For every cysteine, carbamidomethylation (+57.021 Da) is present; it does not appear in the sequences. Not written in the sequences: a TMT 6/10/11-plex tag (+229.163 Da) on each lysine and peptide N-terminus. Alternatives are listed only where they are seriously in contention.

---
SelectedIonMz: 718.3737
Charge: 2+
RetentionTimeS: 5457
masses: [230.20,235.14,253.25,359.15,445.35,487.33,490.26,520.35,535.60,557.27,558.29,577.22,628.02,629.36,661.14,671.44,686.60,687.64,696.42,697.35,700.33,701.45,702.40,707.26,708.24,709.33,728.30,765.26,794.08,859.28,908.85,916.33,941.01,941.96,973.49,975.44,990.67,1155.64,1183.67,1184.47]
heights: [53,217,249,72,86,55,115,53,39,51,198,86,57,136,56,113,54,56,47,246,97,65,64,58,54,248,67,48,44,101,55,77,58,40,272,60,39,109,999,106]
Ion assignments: 235.14 y2-H2O, 253.25 y2, 445.35 y4-H2O, 520.35 y5, 558.29 b3, 577.22 y6, 671.44 b4, 700.33 a5, 709.33 parent-H2O++, 728.30 b5, 765.26 y8, 859.28 b6, 916.33 b7, 973.49 b8, 975.44 y10, 1155.64 a10, 1183.67 b10, 1184.47 b10 isotope
Best hit: ACPIGMGGPLPH
ID confidence: 99%
Lower-ranked matches: none close
Modified residues: only the fixed ones | Molecular formula: C60[13C]4H103N16[15N]O16S2 | Theoretical neutral mass: 1434.7315 Da | Precursor error: +1.0 ppm | Share of listed intensity explained: 68% | Bonds covered: 8 of 11 | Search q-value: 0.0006 | From protein: Serine hydroxymethyltransferase (PAPYR_5925, A0ABQ8UKY6) | Protein positions: 334-345 | Neutral mass: 1434.733 Da | Specificity: one end was not made by the enzyme | Residues the ladder does not order: A1-C2, P9-L10, P11-H12

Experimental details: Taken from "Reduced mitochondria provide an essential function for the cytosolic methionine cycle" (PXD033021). Organism of origin: Paratrimastix pyriformis. Sample details: material: cells; tmt channels: differential centrifugation subcellular fractions (LOPIT). Peptides were generated by digestion with trypsin. Spectra were acquired by CID fragmentation; the instrument was Orbitrap Fusion. Fragment tolerance: 0.5 m/z.